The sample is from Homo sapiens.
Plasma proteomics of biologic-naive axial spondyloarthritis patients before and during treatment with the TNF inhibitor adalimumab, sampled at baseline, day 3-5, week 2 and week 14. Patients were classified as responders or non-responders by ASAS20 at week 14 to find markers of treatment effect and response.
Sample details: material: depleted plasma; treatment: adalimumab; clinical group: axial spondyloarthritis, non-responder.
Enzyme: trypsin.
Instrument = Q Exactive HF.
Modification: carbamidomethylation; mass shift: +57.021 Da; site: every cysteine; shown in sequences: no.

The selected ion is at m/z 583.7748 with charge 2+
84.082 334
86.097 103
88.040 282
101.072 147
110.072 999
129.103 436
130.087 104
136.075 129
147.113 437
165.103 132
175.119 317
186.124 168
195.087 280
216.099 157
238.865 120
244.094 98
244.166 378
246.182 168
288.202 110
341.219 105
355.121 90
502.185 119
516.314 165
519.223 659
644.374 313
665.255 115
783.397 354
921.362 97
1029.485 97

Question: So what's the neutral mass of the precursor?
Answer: 1165.535 Da, obtained as 2 × (m/z − 1.00728).

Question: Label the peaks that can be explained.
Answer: 84.08 [imm(K-NH3)], 101.07 [imm(Q)], 110.07 [imm(H)], 129.10 [y1-H2O], 130.09 [y1-NH3], 136.08 [imm(Y)], 147.11 [y1], 195.09 [b2], 246.18 [y2], 355.12 [b3], 502.19 [b4], 665.26 [b5], 921.36 [b7], 1029.49 [y8]

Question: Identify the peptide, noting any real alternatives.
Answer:
* HGCFYQQVK (0.99)

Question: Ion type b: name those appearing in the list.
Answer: b2, b3, b4, b5 and b7.